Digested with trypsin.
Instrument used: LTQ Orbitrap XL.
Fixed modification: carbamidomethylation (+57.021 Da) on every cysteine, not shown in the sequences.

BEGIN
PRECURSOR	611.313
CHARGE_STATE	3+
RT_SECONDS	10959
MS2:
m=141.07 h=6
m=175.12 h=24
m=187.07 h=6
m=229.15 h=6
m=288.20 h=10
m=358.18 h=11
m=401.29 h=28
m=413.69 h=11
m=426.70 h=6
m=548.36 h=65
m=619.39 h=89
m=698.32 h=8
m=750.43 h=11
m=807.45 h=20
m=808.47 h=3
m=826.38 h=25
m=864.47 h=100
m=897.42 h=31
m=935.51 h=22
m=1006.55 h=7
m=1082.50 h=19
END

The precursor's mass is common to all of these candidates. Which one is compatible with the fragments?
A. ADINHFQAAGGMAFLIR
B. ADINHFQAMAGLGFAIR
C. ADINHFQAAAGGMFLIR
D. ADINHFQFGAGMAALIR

A, sequence ADINHFQAAGGMAFLIR. How many b and y ions match? 16 for A, 9 for B, 12 for C and 8 for D.

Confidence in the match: 99%
Peaks accounted for: y1 175.12, y2 288.20, y3 401.29, y4 548.36, y5 619.39, y6 750.43, y7 807.45, y8 864.47, y9 935.51, y10 1006.55, b2 187.07, b6 698.32, b7 826.38, b7^2 413.69, b8 897.42, b11 1082.50